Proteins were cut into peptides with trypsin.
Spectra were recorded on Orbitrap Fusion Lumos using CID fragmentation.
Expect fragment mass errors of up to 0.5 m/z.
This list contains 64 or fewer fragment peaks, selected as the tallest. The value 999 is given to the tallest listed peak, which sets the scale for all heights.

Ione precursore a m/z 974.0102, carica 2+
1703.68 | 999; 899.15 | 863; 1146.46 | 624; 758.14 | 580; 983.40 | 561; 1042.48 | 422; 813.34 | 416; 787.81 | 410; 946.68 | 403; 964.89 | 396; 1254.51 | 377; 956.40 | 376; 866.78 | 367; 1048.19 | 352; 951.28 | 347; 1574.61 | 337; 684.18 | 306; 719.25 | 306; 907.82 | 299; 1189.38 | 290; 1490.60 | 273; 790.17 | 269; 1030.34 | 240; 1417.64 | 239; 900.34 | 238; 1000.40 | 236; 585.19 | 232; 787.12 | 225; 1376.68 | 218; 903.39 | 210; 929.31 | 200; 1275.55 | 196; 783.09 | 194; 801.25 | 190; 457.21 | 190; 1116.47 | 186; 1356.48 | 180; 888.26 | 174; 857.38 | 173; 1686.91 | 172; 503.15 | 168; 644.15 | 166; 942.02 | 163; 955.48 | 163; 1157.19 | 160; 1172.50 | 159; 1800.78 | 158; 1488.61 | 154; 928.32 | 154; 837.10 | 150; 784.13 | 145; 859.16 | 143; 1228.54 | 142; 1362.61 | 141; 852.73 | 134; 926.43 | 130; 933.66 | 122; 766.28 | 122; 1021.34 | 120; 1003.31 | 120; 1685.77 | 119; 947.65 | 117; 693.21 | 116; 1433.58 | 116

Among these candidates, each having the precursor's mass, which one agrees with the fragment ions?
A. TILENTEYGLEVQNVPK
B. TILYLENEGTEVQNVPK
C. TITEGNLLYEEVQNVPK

Best fit: A
Matched b and y ions stand at 17 for A, 9 for B and 10 for C.

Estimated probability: 99%
Labelled peaks:
y4 or b4 457.21
y5 585.19
a6 644.15
y6 684.18
b7 801.25
y7 813.34
y15^2+ 866.78
y8 926.43
precursor-H2O^2+ 964.89
y9 983.40
b9-H2O 1003.31
b9 1021.34
b10-H2O 1116.47
y10 1146.46
y11 1275.55
b12 1362.61
y12 1376.68
y13 or b13 1490.60
b15-H2O 1685.77
b15 1703.68
b16 1800.78